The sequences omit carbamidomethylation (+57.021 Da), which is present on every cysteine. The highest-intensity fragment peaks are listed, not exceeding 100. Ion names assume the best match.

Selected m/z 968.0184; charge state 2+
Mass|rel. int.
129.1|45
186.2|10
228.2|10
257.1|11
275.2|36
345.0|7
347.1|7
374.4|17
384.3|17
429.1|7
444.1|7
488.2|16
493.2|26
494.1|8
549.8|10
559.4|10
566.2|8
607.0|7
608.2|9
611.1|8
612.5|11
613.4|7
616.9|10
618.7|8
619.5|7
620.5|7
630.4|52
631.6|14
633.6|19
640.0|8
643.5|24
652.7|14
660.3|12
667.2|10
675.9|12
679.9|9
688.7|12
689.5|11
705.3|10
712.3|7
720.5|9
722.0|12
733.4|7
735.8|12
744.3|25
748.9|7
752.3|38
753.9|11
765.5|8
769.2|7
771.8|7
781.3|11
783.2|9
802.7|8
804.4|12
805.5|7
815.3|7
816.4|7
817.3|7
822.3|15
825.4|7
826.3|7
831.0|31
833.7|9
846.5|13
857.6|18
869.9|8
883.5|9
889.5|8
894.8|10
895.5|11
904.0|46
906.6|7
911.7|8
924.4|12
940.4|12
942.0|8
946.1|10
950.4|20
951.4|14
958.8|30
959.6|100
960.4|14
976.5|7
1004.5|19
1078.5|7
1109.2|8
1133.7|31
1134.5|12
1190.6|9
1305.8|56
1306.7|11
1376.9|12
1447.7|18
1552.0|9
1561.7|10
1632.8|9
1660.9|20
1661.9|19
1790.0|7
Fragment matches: 275.2 is y2 +KK, 374.4 is y3 +V, 488.2 is y4 +N, 559.4 is y5 +A, 630.4 is y6 +A, 802.7 is y8 +GD, 1078.5 is y10 +FE, 1552.0 is y15, 228.2 is b2 +NL, 384.3 is b3 +R, 643.5 is b6 +GTT, 744.3 is b7 +T, 857.6 is b8 +L, 1004.5 is b9 +F, 1133.7 is b10 +E, 1190.6 is b11 +G, 1305.8 is b12 +D, 1447.7 is b14 +AA, 1561.7 is b15 +N, 1660.9 is b16 +V, 831.0 is b16^2, 129.1 is y1-H2O, 257.1 is y2-H2O, 612.5 is y6-H2O, 976.5 is a9, 1376.9 is b13 or y13-NH3, 958.8 is p-H2O^2, 631.6 is y6 13C, 1306.7 is b12 13C, 1661.9 is b16 13C
Assignment: NLRGTTTLFEGDAANVKK (confidence 0.99)
Modified residues: none; Formula: C83H139N25O28; Theoretical neutral mass: 1934.0221 Da; Mass error: +0.1 ppm; Cleavages seen: 13 of 17; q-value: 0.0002; Protein's organism: Methylorubrum extorquens; Stretches of unproven order: N1-L2, G4-T6

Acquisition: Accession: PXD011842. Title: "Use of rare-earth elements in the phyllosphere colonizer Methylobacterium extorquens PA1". Organism of origin: Methylorubrum extorquens PA1. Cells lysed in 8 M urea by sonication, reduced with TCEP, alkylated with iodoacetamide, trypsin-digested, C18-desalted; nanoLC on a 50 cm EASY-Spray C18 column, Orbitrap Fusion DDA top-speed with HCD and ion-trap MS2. The sample: strain: PA1; material: bacterial cells. Peptides were generated by digestion with trypsin. MS2 spectra: HCD, acquired on Orbitrap Fusion. Fragments were measured at unit resolution, so match them within 0.5 m/z.